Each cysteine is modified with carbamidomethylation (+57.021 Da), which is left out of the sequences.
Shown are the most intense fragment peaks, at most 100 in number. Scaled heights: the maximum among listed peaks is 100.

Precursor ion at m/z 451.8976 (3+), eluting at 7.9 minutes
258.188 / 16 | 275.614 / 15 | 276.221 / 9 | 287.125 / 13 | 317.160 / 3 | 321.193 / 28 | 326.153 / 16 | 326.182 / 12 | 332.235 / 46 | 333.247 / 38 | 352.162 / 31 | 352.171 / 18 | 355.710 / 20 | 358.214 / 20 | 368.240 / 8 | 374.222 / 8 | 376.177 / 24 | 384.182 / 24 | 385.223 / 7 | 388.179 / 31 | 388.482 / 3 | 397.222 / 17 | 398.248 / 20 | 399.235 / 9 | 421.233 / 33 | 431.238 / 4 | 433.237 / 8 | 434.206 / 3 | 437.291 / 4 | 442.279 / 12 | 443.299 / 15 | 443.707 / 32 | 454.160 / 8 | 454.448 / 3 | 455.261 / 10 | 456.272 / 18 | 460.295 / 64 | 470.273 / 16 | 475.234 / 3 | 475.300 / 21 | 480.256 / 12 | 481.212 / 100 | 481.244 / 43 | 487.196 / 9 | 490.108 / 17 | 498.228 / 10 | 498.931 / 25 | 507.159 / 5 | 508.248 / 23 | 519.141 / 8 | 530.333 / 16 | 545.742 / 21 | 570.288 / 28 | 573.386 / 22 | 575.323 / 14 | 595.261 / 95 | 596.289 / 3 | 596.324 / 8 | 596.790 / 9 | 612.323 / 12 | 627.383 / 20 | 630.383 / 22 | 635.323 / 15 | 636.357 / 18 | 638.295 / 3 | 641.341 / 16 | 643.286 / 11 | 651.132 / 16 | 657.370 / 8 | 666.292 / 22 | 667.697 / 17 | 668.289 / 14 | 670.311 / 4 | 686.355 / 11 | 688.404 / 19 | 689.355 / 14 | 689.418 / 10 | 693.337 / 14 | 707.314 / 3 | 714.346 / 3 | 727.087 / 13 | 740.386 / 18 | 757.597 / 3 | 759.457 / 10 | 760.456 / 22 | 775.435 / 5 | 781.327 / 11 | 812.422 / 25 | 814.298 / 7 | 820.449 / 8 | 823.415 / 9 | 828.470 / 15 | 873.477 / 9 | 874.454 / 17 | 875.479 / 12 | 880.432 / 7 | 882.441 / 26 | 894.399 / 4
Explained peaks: 332.235 is y_3, 460.295 is y_4, 573.386 is y_5, 688.404 is y_6, 759.457 is y_7, 873.477 is y_8, 352.162 is b_3, 481.212 is b_4, 595.261 is b_5, 666.292 is b_6, 781.327 is b_7, 894.399 is b_8, 258.188 is y_2-NH3, 442.279 is y_4-H2O, 638.295 is a_6
Proposed sequence: HVDENADIQGKK (confidence 0.90)
Elemental formula: C56H92N18O21; Calculated mass: 1352.6684 Da; Error: +1.9 ppm; Intensity explained: 28%; Bond coverage: 7 of 11; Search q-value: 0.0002; Order not shown by the fragments: H1-D3, G10-K12

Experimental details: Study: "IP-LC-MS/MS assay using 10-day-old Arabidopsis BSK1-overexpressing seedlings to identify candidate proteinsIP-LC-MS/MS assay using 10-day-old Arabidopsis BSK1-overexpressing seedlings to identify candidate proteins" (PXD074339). Material from Arabidopsis thaliana was analysed. Digested with trypsin. Instrument and fragmentation method: timsTOF Pro, CID.